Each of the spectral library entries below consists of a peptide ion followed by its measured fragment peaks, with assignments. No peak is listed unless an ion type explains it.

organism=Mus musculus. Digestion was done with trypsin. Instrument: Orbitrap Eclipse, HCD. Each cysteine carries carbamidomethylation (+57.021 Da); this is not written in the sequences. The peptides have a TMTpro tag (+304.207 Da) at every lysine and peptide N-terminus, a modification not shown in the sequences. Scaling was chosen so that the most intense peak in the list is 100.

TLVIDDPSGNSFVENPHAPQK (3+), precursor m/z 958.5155
(110.071,4) [imm(H)], (207.124,5) [PH-CO internal]
(235.119,18) [PH internal], (306.156,6) [PHA internal]
(406.263,11) [b1], (451.320,20) [y1]
(491.293,7) [y6 2+], (519.346,20) [b2]
(579.378,6) [y2], (618.415,28) [b3]
(676.431,100) [y3], (731.498,15) [b4]
(747.468,32) [y4], (846.526,22) [b5]
(884.528,9) [y5], (961.552,60) [b6]
(981.580,20) [y6], (1145.636,4) [b8]
(1202.658,4) [b9], (1403.737,4) [b11]
(1550.806,5) [b12]
Reliability: confident

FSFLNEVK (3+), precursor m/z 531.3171
(120.081,19) [imm(F)], (216.098,4) [NE-CO internal]
(226.082,8) [NE-H2O internal], (228.134,5) [LN internal]
(244.093,8) [NE internal], (305.215,20) [whole tag]
(424.288,4) [a1], (451.320,100) [y1]
(452.283,15) [b1], (511.320,3) [a2]
(521.305,14) [b2-H2O], (539.315,40) [b2]
(550.389,39) [y2], (658.389,21) [a3]
(661.421,4) [y3-H2O], (668.373,18) [b3-H2O]
(679.431,9) [y3], (686.384,85) [b3]
(771.473,8) [a4], (793.474,10) [y4]
(799.468,39) [b4], (913.510,15) [b5]
(1042.553,9) [b6]
Reliability: confident

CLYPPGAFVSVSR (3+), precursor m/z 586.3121
(120.081,4) [imm(F)], (136.076,38) [imm(Y)]
(155.082,5) [PG internal], (175.119,5) [y1]
(226.119,7) [PGA internal], (252.134,4) [PPG internal]
(305.215,8) [whole tag], (373.187,6) [PGAF internal]
(437.250,4) [a1], (448.252,12) [y4]
(460.254,24) [y9 2+], (465.245,67) [b1]
(508.780,48) [y10 2+], (547.320,12) [y5]
(550.334,18) [a2], (578.329,74) [b2]
(694.389,13) [y6], (713.398,25) [a3]
(741.393,51) [b3], (765.426,10) [y7]
(822.447,34) [y8], (902.474,4) [y9-NH3]
(919.500,100) [y9], (998.541,4) [y10-H2O]
(999.527,5) [y10-NH3], (1016.552,44) [y10]
Reliability: probable

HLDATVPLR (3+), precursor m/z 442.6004
(110.071,35) [imm(H)], (175.119,49) [y1]
(221.640,46) [b1 2+], (229.118,10) [LD internal]
(271.176,11) [y2-NH3], (278.183,9) [b2 2+]
(305.214,59) [whole tag], (335.696,100) [b3 2+]
(368.229,51) [y3-NH3], (371.214,17) [b4 2+]
(385.256,63) [y3], (412.733,30) [b5-H2O 2+]
(414.279,49) [a1], (484.324,22) [y4]
(585.372,41) [y5], (656.409,62) [y6]
(670.384,9) [b3], (771.436,68) [y7]
(884.519,19) [y8]
Reliability: confident